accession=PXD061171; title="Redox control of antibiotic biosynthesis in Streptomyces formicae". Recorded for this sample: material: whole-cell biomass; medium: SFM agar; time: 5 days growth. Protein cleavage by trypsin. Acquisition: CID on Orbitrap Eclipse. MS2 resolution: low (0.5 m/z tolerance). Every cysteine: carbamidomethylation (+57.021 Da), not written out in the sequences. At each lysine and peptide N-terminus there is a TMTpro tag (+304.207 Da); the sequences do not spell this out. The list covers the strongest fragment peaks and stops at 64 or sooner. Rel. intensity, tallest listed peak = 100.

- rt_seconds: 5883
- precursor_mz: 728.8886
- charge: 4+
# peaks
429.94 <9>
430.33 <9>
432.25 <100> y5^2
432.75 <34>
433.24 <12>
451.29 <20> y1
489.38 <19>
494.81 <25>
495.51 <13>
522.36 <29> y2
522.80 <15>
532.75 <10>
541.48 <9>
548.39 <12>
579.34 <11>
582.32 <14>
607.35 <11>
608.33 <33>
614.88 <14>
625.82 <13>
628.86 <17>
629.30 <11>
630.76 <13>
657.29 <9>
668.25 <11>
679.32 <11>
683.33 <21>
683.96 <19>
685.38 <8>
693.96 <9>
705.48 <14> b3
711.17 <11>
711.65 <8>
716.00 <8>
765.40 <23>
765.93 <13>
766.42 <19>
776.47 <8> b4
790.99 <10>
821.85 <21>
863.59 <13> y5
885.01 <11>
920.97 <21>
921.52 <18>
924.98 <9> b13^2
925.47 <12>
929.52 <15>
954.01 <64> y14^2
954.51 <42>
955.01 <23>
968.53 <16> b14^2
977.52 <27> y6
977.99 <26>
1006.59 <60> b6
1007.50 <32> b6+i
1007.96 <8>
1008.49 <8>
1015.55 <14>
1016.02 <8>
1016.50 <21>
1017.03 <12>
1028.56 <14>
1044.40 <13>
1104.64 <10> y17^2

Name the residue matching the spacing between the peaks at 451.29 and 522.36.
Measured gap 71.07 versus residue mass 71.04: a match to alanine (A).

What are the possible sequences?
#1 LTWATEPTETLDWSNPPFAK	confident

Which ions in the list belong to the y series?
y1, y2, y5, y6, y14 and y17.